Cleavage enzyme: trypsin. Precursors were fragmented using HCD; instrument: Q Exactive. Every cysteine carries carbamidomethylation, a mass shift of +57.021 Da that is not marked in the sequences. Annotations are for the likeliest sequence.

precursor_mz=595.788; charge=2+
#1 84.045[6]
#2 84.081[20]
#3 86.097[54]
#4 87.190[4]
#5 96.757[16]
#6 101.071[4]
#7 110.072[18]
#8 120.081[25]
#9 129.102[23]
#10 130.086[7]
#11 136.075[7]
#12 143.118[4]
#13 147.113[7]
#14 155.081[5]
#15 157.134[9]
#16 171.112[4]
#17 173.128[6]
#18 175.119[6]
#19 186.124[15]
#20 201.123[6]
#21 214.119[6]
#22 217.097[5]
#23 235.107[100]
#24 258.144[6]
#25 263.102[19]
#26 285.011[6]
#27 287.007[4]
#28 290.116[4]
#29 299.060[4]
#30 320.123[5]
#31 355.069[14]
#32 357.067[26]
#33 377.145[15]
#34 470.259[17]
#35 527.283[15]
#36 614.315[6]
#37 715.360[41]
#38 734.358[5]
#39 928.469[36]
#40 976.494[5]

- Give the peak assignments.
  y1 +K 147.11, y4 +PPE 470.26, y5 +G 527.28, y6 +S 614.32, y7 +T 715.36, y10 +GGV 928.47, b2 +DF 263.10, b3 +G 320.12, b4 +G 377.15, y1-H2O 129.10, y1-NH3 130.09, y2-H2O 258.14, a2 235.11, GP internal 155.08, VT-CO internal 173.13, VT internal 201.12, GGV internal 214.12, imm E-H2O 84.05, imm K-NH3 84.08, imm F 120.08

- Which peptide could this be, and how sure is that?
  - DFGGVTSGPPEK (99%)

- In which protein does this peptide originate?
  Very long-chain specific acyl-CoA dehydrogenase, mitochondrial (TRIADDRAFT_23854, B3RUI6, Trichoplax adhaerens), residues 237 to 248; the same sequence is also encoded elsewhere (other genes: 1).

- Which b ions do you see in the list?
  b2, b3 and b4.

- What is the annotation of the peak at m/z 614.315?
  The signal at m/z 614.315 corresponds to y6, namely the last 6 residues (SGPPEK), charge 1+.